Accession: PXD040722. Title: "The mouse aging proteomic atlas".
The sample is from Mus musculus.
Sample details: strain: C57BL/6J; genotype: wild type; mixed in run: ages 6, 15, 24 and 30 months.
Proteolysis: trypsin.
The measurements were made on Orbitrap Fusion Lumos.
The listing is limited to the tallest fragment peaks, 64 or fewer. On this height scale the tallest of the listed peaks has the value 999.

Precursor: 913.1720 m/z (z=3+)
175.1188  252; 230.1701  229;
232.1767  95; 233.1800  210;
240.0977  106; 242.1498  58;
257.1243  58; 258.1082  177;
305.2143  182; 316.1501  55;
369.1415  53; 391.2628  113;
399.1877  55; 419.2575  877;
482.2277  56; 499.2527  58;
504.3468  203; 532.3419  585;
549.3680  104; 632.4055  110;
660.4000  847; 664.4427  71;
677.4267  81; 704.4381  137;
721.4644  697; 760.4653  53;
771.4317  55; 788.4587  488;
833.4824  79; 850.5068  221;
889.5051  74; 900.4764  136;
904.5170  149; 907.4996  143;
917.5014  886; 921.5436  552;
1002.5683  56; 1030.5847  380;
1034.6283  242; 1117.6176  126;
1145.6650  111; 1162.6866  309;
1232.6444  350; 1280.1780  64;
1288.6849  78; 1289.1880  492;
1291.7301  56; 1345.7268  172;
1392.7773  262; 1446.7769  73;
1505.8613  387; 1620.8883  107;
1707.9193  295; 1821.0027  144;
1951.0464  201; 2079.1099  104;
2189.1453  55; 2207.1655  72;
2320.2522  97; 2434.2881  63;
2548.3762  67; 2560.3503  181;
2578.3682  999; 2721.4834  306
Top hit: [+304.2071]-NLQQEISDLTEQIAEGGK[+304.2071]R
Certainty: 0.99
Other contenders: nothing close
Elemental formula: C104[13C]14H199N29[15N]4O40 | Calculated mass: 2736.4903 Da | Precursor error: +1.4 ppm | Explained intensity: 74% | Bond coverage: 17 of 18 | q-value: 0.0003
Peak assignments: 175.1188 [y1] | 664.4427 [y3] | 721.4644 [y4] | 850.5068 [y5] | 921.5436 [y6] | 1034.6283 [y7] | 1162.6866 [y8] | 1291.7301 [y9] | 1392.7773 [y10] | 1505.8613 [y11] | 1620.8883 [y12] | 1707.9193 [y13] | 1821.0027 [y14] | 419.2575 [b1] | 532.3419 [b2] | 660.4000 [b3] | 788.4587 [b4] | 917.5014 [b5] | 1030.5847 [b6] | 1117.6176 [b7] | 1232.6444 [b8] | 1345.7268 [b9] | 1446.7769 [b10] | 704.4381 [y4-NH3] | 833.4824 [y5-NH3] | 904.5170 [y6-NH3] | 1145.6650 [y8-NH3] | 2189.1453 [y17-NH3] | 771.4317 [b4-NH3] | 900.4764 [b5-NH3] | 391.2628 [a1] | 504.3468 [a2] | 632.4055 [a3] | 760.4653 [a4] | 889.5051 [a5] | 907.4996 [parent-NH3+++] | 240.0977 [QE-H2O internal] | 242.1498 [LQ internal] | 257.1243 [QQ internal] | 258.1082 [QE internal] | 316.1501 [ISD internal] | 499.2527 [LQQE internal] | 305.2143 [whole tag]